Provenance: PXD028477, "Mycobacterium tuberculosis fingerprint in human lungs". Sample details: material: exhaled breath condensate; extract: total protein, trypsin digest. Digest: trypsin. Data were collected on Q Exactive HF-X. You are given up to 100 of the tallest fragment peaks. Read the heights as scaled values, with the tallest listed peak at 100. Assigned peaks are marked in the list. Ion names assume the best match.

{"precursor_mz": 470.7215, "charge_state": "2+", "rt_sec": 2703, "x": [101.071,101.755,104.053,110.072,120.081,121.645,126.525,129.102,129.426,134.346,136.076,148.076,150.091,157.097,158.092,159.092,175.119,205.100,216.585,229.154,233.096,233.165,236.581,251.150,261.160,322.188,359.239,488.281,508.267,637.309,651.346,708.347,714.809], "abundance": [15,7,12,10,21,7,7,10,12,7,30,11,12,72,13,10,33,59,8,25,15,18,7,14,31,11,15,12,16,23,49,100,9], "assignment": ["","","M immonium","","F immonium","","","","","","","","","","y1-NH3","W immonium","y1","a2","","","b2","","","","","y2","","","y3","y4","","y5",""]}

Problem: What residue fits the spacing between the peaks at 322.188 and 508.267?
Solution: Peak-to-peak difference 186.079; matches tryptophan (W), residue mass 186.079.

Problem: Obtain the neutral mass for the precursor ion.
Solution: 939.428 Da, calculated as (m/z − 1.00728) × 2.

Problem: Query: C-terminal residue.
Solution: Arginine, written R.

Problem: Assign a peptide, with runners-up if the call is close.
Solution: TMAEWFR, 99%

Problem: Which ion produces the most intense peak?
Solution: At m/z 708.347 the ion is y5, which denotes the last 5 residues (AEWFR), charge 1+.

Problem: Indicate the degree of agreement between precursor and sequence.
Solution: Calculated m/z: 470.7209; error: +1.2 ppm.

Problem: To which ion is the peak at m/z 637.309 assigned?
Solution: The identity of the m/z 637.309 peak is y4: the last 4 residues (EWFR), charge 1+.